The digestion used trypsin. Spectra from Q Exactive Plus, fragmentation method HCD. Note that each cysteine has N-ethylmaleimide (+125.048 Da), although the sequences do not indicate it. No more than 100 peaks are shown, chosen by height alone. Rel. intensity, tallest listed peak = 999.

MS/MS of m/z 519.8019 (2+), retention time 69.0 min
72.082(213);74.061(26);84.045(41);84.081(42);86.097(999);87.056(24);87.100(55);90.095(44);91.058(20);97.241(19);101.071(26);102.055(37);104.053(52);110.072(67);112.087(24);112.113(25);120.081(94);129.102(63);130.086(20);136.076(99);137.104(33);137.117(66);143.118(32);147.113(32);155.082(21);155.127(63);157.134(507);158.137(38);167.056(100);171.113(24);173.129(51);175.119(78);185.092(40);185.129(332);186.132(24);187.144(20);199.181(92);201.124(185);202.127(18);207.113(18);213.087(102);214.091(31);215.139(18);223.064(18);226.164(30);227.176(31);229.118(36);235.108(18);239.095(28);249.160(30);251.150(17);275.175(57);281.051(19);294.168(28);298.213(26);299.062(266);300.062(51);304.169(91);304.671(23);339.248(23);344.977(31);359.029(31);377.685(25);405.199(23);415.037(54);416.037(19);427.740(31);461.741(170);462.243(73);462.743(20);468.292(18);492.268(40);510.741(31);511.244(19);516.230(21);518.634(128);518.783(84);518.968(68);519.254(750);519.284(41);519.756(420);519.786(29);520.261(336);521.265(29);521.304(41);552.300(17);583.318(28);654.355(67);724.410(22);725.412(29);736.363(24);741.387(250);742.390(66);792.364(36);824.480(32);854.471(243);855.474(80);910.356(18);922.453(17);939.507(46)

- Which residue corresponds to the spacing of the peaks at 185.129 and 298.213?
  The difference is 113.084, which corresponds to leucine or isoleucine (L/I), residue mass 113.084.

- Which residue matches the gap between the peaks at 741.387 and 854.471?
  A difference of 113.084 is observed; it matches leucine or isoleucine (L/I), residue mass 113.084.

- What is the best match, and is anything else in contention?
  - AIISADELAK[Label:13C(6)15N(2)] | 0.99

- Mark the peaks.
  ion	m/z
imm E-H2O	84.045
imm L/I	86.097
imm L/I isotope	87.100
imm E	102.055
y1-H2O	137.117
y1	155.127
a2	157.134
a2 isotope	158.137
int. IS-CO	173.129
b2	185.129
b2 isotope	186.132
int. II-CO	199.181
int. IS	201.124
int. IS isotope	202.127
y2	226.164
int. II	227.176
b3	298.213
y3	339.248
y8++	427.740
y4	468.292
y5	583.318
y6	654.355
y7	741.387
y7 isotope	742.390
y8	854.471
y8 isotope	855.474

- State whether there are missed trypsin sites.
  None present.

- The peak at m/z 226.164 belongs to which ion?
  The peak at m/z 226.164 comes from y2, that is, the last 2 residues (AK), charge 1+.

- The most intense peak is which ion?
  Assignment for m/z 86.097: imm L/I, i.e. the immonium ion of leucine or isoleucine.